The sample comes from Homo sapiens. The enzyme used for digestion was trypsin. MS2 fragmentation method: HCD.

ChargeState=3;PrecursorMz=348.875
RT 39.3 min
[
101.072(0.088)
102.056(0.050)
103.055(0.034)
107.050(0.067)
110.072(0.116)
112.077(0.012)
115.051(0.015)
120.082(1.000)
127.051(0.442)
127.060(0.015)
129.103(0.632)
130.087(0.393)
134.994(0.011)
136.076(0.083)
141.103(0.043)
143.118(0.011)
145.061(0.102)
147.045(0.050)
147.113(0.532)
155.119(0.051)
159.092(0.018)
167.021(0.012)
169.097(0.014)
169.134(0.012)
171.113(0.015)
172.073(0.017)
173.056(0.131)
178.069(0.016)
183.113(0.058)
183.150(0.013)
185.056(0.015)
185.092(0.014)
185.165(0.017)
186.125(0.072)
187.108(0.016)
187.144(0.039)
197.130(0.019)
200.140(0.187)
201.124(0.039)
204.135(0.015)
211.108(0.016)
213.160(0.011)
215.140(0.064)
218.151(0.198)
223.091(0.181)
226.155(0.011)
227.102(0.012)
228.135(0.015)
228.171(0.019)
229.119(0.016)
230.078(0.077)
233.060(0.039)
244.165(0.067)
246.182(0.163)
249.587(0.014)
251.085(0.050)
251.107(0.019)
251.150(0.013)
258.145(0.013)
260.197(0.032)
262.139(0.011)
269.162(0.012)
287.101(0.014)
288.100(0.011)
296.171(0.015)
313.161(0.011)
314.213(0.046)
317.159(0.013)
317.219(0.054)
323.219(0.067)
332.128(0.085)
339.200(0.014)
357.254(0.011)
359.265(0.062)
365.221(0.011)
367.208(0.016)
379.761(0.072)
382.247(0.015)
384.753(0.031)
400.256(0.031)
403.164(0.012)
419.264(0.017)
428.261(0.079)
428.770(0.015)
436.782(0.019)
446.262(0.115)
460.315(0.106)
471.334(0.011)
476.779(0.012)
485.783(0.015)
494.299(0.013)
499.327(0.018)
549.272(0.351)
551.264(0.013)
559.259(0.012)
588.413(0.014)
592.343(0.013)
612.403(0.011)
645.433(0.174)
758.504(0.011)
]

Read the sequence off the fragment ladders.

The precursor at m/z 348.875, charge 3+, has a neutral mass of 1043.603 Da.

y ions: C-terminus first, starting mass water plus a proton (19.018):
y1 147.113: +128.095 = K
y2 246.182: +99.069 = V
y3 359.265: +113.083 = L/I
y4 460.315: +101.050 = T
y5 588.413: +128.098 = K
y6 645.433: +57.020 = G
y7 758.504: +113.071 = L/I
MH+ exceeds the last y ion by 286.11, corresponding to a gap that this step does not resolve

b ladder, read from the N-terminal end, beginning with a proton (1.007):
b2 173.056: +172.049 = a gap, perhaps D + G
b3 287.101: +114.045 = N

Partial sequence: {172.049}NLGKTLVK. L stands for leucine or isoleucine, which have the same mass.

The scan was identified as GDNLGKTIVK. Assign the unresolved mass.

GD accounts for the 172.049 gap (calc. 172.048).
Whole peptide: calculated 1043.598 Da, measured 1043.603.

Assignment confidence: secure
Fragment ions: y1-H2O = 129.103, y1-NH3 = 130.087, a2 = 145.061, y1 = 147.113, b2 = 173.056, y2-H2O = 228.171, y2 = 246.182, b3 = 287.101, y6-H2O^2+ = 314.213, y6^2+ = 323.219, y3 = 359.265, y7^2+ = 379.761, internal-LGKT = 400.256, y8^2+ = 436.782, y4 = 460.315, y9-NH3^2+ = 485.783, y9^2+ = 494.299, y5 = 588.413, y6 = 645.433, y7 = 758.504